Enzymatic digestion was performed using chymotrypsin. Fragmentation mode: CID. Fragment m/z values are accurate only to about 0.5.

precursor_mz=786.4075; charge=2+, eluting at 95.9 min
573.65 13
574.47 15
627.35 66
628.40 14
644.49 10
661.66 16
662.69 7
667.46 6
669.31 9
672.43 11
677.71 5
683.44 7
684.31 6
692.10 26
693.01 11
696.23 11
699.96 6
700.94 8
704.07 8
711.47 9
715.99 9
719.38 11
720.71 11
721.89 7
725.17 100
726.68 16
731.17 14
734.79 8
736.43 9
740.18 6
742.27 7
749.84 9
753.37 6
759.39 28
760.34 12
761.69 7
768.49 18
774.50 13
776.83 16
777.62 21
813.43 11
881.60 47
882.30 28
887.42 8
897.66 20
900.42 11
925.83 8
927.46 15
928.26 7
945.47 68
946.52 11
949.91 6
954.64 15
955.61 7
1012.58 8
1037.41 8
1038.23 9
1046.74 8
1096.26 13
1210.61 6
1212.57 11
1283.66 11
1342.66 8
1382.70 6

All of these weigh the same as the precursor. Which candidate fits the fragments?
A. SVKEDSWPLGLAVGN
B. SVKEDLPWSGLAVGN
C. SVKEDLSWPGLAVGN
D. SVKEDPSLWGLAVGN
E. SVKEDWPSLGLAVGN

Chosen: C (SVKEDLSWPGLAVGN). The b and y ions that match come to 7 for A, 9 for B, 12 for C, 7 for D and 6 for E.

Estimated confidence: 0.99
Labelled peaks:
- y7, 627.35
- y7 M+1, 628.40
- b6, 672.43
- b7-NH3, 742.27
- b7, 759.39
- b7 M+1, 760.34
- prec-H2O++, 777.62
- y8, 813.43
- y9, 900.42
- b8-H2O, 927.46
- b8, 945.47
- b8 M+1, 946.52
- b11, 1212.57
- b12, 1283.66
- b13, 1382.70